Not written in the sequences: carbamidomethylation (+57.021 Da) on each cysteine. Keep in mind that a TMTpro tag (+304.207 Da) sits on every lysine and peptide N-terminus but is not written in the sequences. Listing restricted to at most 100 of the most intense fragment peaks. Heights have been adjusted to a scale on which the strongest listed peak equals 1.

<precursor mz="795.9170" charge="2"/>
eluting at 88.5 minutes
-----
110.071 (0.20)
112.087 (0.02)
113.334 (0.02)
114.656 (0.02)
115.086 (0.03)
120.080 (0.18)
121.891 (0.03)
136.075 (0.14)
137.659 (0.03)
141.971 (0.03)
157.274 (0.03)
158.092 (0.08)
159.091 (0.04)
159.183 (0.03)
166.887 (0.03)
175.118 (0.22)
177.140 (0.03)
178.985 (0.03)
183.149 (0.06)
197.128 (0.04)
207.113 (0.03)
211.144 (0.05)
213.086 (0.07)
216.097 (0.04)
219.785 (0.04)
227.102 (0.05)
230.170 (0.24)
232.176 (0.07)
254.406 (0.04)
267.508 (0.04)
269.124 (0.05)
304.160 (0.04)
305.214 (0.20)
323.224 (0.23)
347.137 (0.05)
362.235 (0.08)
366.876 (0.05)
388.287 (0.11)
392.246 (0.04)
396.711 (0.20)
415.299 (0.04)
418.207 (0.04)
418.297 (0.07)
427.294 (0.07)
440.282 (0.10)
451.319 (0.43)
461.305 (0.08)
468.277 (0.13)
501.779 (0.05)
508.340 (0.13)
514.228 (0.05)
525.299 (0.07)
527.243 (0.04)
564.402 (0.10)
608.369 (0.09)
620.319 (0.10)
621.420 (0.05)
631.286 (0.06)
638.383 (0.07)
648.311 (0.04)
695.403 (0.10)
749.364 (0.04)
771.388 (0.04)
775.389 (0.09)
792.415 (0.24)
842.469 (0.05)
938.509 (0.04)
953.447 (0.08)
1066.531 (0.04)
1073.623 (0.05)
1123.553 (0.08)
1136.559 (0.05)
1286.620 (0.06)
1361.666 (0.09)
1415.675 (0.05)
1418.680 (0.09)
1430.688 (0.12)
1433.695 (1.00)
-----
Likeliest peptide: YGIGFTNMVER
Est. probability: 99%
Molecular formula: C65[13C]7H112N16[15N]2O20S
Monoisotopic mass: 1589.8197 Da
Precursor mass error: -0.1 ppm
Share of listed intensity explained: 25%
Bond coverage: 8 of 10
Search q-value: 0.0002
Protein match: G/T mismatch-specific thymine DNA glycosylase (Tdg, P56581)
Organism: Mus musculus
Measured neutral mass: 1589.819 Da
Residues whose order the peaks leave open: N7-V9
Assignments:
112.087 → imm R-NH3
120.080 → imm F
136.075 → imm Y
158.092 → y1-NH3
175.118 → y1
304.160 → y2
305.214 → cleaved tag
347.137 → internal TNM
440.282 → a1
468.277 → b1
525.299 → b2
631.286 → y5-NH3
638.383 → b3
648.311 → y5
695.403 → b4
749.364 → y6
842.469 → b5
953.447 → y8
1066.531 → y9
1123.553 → y10

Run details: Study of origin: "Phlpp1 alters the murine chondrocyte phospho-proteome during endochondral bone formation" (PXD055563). Organism of origin: Mus musculus. Recorded for this sample: material: chondrocytes; extract: total protein (unenriched); fraction: 10. Cleaved with trypsin. Instrument: Orbitrap Fusion Lumos.